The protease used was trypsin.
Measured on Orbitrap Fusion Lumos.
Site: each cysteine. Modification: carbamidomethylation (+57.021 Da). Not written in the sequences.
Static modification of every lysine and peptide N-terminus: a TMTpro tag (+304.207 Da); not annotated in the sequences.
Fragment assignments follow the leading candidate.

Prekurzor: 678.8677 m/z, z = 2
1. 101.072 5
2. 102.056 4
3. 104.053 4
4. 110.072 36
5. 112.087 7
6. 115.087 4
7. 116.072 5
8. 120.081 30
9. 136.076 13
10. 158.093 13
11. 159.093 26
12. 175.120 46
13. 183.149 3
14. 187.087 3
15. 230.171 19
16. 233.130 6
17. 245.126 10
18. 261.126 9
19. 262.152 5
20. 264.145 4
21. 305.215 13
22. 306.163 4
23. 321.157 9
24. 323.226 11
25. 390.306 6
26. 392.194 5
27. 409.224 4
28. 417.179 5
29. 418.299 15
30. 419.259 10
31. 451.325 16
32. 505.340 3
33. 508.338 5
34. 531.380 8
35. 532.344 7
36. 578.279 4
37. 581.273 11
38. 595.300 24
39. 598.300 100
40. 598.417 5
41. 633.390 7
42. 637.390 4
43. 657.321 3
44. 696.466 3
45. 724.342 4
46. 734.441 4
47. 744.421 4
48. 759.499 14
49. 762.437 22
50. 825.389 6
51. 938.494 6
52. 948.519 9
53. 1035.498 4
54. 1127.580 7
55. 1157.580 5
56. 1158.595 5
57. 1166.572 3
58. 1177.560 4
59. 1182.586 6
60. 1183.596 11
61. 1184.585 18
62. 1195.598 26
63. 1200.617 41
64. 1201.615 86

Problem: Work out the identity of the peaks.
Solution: y1 +R 175.12, y2 +S 262.15, y3 +F 409.22, y4 +W 595.30, y5 +E 724.34, y6 +T 825.39, b1 +N 419.26, b2 +L 532.34, b3 +T 633.39, b4 +E 762.44, b5 +W 948.52, y1-NH3 158.09, y2-NH3 245.13, y3-NH3 392.19, y4-NH3 578.28, b4-H2O 744.42, a4 734.44, internal TEW 417.18, imm. E 102.06, imm. R-NH3 112.09, imm. F 120.08, imm. W 159.09, intact tag 305.22

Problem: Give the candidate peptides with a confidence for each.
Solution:
1) NLTEWFSR	0.99

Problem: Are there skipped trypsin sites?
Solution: There are none.